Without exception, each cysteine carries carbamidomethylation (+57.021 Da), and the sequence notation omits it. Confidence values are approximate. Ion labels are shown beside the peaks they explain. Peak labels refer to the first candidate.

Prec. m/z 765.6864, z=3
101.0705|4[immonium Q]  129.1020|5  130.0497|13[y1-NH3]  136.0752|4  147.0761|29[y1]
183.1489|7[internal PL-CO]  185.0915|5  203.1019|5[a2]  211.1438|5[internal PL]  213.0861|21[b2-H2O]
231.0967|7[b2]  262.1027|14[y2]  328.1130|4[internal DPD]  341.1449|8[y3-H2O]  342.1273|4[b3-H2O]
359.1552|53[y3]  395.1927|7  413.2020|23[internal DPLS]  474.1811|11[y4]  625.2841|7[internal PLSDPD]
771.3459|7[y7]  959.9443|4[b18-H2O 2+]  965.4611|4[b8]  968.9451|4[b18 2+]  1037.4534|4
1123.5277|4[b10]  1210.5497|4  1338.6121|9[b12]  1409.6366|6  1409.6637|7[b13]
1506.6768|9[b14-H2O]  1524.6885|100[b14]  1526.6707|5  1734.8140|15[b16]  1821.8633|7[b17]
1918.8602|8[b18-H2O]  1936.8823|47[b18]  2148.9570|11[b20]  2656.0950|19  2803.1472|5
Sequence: TEEKSRSFSASQADPLSDPDQ
Confidence: confident
Also possible: nothing close
Modifications: none; Formula: C94H147N27O40; Calculated mass: 2294.0299 Da; Mass error: +3.3 ppm; Backbone bonds with an ion: 11 of 20; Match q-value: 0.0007; From protein: Pro-glucagon (GCG, P01275); Protein positions: 26-46; Measured neutral mass: 2294.037 Da; Order taken from the database: T1-E2, E3-F8, S9-A10, S11-Q12, P15-L16

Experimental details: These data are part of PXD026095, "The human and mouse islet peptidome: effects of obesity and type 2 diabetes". Species in the dataset: Homo sapiens and Mus musculus. Enzyme: none (no digestion step). Spectra were acquired on Q Exactive.